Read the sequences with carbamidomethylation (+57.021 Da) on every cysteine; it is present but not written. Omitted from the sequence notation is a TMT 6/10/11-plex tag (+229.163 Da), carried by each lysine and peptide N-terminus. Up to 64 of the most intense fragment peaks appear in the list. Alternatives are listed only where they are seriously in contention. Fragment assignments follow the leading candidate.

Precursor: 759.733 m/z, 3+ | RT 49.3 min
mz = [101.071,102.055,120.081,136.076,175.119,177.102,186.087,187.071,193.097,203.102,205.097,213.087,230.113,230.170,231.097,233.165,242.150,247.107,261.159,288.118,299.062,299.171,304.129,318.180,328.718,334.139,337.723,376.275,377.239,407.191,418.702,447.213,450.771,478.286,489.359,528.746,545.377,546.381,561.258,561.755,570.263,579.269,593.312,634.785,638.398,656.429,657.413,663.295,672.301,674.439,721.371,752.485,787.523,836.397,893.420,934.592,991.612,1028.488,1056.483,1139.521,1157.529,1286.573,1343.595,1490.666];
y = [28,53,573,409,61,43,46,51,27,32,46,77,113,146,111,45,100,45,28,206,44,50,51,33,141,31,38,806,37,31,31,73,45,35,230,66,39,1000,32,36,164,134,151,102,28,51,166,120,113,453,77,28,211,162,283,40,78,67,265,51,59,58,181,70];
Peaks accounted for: 376.275 (y_1), 489.359 (y_2), 546.381 (y_3), 674.439 (y_4), 337.723 (y_4^2), 787.523 (y_5), 934.592 (y_6), 991.612 (y_7), 377.239 (b_1), 478.286 (b_2), 593.312 (b_3), 721.371 (b_4), 836.397 (b_5), 893.420 (b_6), 1056.483 (b_7), 1157.529 (b_8), 1286.573 (b_9), 1343.595 (b_10), 1490.666 (b_11), 656.429 (y_4-H2O), 657.413 (y_4-NH3), 1139.521 (b_8-H2O), 1028.488 (a_7), 177.102 (int(GF-CO)), 186.087 (int(QG)), 187.071 (int(EG)), 203.102 (int(TE-CO)), 205.097 (int(GF)), 213.087 (int(TE-H2O)), 231.097 (int(TE)), 233.165 (int(FL-CO)), 242.150 (int(LQ)), 261.159 (int(FL)), 288.118 (int(TEG)), 299.171 (int(LQG)), 318.180 (int(GFL)), 334.139 (int(EGF)), 101.071 (imm Q), 102.055 (imm E), 120.081 (imm F), 136.076 (imm Y), 230.170 (whole tag)
Potential peptides:
- FTDQDGYTEGFLQGIK, probability 99%
PTMs: only the fixed ones; Monoisotopic mass: 2276.1731 Da; Matched intensity: 81%; Bond coverage: 15 of 15; Neutral mass: 2276.177 Da; Order taken from the database: none

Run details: The sample was sourced from Oceanidesulfovibrio marinus. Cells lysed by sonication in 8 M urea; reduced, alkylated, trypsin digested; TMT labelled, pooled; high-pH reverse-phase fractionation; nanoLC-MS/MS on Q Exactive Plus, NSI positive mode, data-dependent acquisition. For digestion, trypsin was used. Spectra were recorded on Q Exactive Plus using HCD fragmentation.